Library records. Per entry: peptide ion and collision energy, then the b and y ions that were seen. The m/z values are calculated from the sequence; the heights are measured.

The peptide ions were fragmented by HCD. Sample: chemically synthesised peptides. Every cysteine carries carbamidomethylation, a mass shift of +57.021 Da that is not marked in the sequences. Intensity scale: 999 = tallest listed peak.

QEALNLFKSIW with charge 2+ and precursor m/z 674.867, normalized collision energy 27
205.097 999 y1
258.108 387 b2
318.181 149 y2
329.146 312 b3
405.213 30 y3
442.230 94 b4
472.764 13 b8++
510.797 18 y8++
516.280 179 b9++
533.308 305 y4
546.316 21 y9++
556.273 77 b5
572.822 50 b10++
669.357 80 b6
680.377 482 y5
793.461 276 y6
816.425 101 b7
907.504 512 y7
944.520 42 b8
1020.588 212 y8
1031.552 166 b9
1091.625 375 y9
1144.636 251 b10
1220.667 44 y10

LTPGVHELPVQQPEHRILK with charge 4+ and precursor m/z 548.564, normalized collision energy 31
147.113 54 y1
187.144 601 y3++
215.139 384 b2
260.197 32 y2
303.174 95 b6++
333.724 44 y5++
424.237 14 b8++
446.772 177 y7++
448.930 134 y11+++
510.801 9 y8++
529.382 30 y4
574.830 67 y9++
575.325 174 y14+++
605.341 54 b6
608.348 21 y15+++
624.365 41 y10++
627.355 95 y16+++
659.706 999 y17+++
666.441 111 y5
672.891 477 y11++
693.388 57 y18+++
729.433 106 y12++
734.383 28 b7
793.954 105 y13++
795.484 53 y6
862.484 121 y14++
892.536 530 y7
940.529 27 y16++
1020.595 87 y8
1148.653 40 y9
1344.775 11 y11

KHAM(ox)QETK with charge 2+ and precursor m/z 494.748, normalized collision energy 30
147.113 999 y1
248.160 748 y2
421.695 87 b7++
842.383 349 b7
860.393 101 y7

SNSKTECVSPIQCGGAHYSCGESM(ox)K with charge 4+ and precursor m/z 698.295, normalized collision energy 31
147.113 55 y1
202.082 124 b2
294.148 41 y2
381.180 68 y3
404.169 129 b7++
453.703 96 b8++
497.219 200 b9++
545.745 64 b10++
567.244 41 y5
599.917 452 y16+++
628.927 185 y17+++
647.299 61 b6
650.258 112 y12++
666.317 72 b12++
727.275 43 y6
730.274 198 y13++
794.303 315 y14++
807.330 293 b7
814.307 93 y7
850.845 132 y15++
899.371 999 y16++
906.399 133 b8
907.401 48 b17++
942.887 308 y17++
977.370 92 y8
993.431 140 b9
1114.429 47 y9
1299.509 36 y12

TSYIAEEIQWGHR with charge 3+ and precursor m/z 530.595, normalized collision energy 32
175.119 274 y1
189.087 515 b2
312.178 154 y2
342.172 39 y5++
352.150 166 b3
369.199 657 y3
398.714 103 y6++
463.236 141 y7++
465.234 31 b4
527.757 240 y8++
536.271 47 b5
555.279 999 y4
563.275 998 y9++
619.817 473 y10++
665.314 81 b6
683.337 886 y5
701.349 286 y11++
744.865 100 y12++
794.357 34 b7
796.421 445 y6
907.441 42 b8
925.464 465 y7
1054.506 393 y8
1125.544 742 y9
1238.628 45 y10

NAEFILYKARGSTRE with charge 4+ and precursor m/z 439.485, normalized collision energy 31
148.060 38 y1
186.087 61 b2
302.170 11 y8+++
304.162 7 y2
315.130 16 b3
353.186 15 y6++
356.525 78 y9+++
388.704 187 y7++
394.219 232 y10+++
431.914 204 y11+++
452.752 389 y8++
462.198 8 b4
480.937 253 y12+++
484.593 59 b13+++
523.951 47 y13+++
534.283 798 y9++
547.630 44 y14+++
549.263 23 y5
575.282 5 b5
590.825 999 y10++
647.367 344 y11++
720.902 170 y12++
785.423 12 y13++